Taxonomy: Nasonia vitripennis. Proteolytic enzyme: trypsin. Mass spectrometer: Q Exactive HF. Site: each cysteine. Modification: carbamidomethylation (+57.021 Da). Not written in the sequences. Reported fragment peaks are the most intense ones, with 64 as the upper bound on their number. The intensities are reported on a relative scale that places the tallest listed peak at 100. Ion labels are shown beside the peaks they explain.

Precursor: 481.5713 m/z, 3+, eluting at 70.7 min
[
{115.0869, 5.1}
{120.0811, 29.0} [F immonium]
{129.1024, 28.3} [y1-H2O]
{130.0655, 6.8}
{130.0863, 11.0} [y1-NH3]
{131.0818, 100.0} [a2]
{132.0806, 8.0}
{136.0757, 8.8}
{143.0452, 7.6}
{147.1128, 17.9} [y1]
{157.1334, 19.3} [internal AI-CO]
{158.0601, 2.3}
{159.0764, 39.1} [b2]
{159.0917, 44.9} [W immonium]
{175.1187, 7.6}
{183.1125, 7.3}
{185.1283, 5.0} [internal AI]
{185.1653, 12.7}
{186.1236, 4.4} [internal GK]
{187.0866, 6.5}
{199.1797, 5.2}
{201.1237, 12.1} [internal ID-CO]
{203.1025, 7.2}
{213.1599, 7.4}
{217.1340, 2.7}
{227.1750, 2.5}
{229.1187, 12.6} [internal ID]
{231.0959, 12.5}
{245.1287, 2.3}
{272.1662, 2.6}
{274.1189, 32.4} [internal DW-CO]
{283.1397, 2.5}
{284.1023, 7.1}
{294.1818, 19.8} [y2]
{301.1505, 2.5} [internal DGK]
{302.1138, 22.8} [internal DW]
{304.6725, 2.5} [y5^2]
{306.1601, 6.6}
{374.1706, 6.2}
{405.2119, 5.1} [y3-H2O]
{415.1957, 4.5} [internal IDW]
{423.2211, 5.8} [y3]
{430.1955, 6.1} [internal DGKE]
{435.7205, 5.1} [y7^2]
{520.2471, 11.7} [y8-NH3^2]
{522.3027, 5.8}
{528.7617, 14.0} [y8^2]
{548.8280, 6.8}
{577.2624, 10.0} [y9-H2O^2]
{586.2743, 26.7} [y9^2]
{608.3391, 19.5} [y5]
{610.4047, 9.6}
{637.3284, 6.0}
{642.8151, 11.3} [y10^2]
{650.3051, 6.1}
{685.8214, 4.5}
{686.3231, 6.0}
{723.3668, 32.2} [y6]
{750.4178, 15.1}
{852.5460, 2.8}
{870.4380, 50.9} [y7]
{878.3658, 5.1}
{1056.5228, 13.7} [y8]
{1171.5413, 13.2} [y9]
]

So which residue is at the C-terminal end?
K (lysine).

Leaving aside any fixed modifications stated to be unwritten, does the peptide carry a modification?
The answer is no.

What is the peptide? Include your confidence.
SAIDWFDGKEFK
Assignment confidence: 0.99

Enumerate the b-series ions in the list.
b2.

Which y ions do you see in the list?
y1, y2, y3, y5, y6, y7, y8, y9 and y10.

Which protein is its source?
RNA-binding protein cabeza (A0A7M7GBD5), residues 256 to 267; the same sequence is also encoded elsewhere (other genes: 1).